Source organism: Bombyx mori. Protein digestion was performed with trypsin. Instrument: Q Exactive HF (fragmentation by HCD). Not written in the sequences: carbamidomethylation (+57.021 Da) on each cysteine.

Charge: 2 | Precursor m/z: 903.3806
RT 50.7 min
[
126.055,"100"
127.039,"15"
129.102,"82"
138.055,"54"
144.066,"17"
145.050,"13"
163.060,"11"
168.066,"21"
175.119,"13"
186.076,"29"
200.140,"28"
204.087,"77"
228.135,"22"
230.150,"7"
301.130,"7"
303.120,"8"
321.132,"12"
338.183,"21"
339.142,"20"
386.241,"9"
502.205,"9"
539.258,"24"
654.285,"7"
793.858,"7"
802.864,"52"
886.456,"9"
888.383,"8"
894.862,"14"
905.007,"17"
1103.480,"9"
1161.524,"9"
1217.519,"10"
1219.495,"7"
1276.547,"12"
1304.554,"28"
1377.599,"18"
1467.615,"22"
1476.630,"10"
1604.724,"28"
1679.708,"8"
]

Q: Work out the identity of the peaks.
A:
175.119 → y1 +R
338.183 → y2 +Y
539.258 → y4 +SN
654.285 → y5 +N[Deamidated]
888.383 → y7 +FS
1103.480 → y9 +SQ
1217.519 → y10 +N
1304.554 → y11 +S
1467.615 → y12 +Y
339.142 → b3 +NSH
502.205 → b4 +Y
321.132 → b3-H2O
894.862 → parent-NH3++

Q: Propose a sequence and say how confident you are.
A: NSHYSNSQFSN[Deamidated]SNYR
Conf.: 0.95
Other contenders: -

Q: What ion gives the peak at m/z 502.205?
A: Identity of m/z 502.205: b4 - the first 4 residues (NSHY), charge 1+.